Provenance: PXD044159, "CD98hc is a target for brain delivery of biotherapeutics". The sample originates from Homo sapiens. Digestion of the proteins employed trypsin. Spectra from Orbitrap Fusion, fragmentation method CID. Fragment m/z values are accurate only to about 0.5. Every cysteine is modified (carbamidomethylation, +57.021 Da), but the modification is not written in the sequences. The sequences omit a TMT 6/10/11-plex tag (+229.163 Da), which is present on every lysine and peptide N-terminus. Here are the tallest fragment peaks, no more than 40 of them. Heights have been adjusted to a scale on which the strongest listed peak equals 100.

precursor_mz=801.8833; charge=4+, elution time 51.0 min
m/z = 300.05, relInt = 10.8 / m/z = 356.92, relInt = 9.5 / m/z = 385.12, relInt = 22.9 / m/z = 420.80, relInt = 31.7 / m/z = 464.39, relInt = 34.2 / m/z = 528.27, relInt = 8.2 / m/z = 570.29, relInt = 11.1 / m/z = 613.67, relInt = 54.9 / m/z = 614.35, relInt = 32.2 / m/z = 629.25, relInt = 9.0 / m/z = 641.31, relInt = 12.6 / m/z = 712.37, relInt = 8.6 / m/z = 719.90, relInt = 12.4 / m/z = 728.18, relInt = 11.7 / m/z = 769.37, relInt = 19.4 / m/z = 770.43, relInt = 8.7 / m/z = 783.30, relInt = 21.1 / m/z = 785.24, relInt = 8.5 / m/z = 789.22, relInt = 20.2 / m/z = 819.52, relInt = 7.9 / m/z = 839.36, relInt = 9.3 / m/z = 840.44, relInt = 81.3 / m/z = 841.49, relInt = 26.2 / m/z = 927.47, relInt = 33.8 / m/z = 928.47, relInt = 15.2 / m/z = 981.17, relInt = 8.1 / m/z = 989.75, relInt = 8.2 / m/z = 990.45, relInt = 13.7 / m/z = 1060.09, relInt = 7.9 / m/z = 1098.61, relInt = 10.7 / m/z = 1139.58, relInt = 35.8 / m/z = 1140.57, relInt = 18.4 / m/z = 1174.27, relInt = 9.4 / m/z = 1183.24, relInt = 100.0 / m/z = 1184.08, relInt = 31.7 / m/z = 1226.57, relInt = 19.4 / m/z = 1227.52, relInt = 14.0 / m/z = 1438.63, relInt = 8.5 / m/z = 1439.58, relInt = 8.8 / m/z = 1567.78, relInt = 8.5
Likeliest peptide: GP(+15.99)P(+15.99)GAAGAP(+15.99)GPQGFQGPAGEP(+15.99)GEP(+15.99)GQTGPAGAR
Posterior probability: 35%
Runners-up: none
Fragment annotation:
528.27,y6
629.25,y7
927.47,y10
464.39,y10++
1226.57,y13
613.67,y13++
819.52,y18++
1183.24,y25++
570.29,b4
641.31,b5
712.37,b6
356.92,b6++
769.37,b7
840.44,b8
420.80,b8++
1439.58,b14
1567.78,b15
990.45,b20++
1139.58,b23++
1174.27,y25-H2O++
981.17,b20-H2O++
770.43,b7 M+1
841.49,b8 M+1
928.47,y10 M+1
1227.52,y13 M+1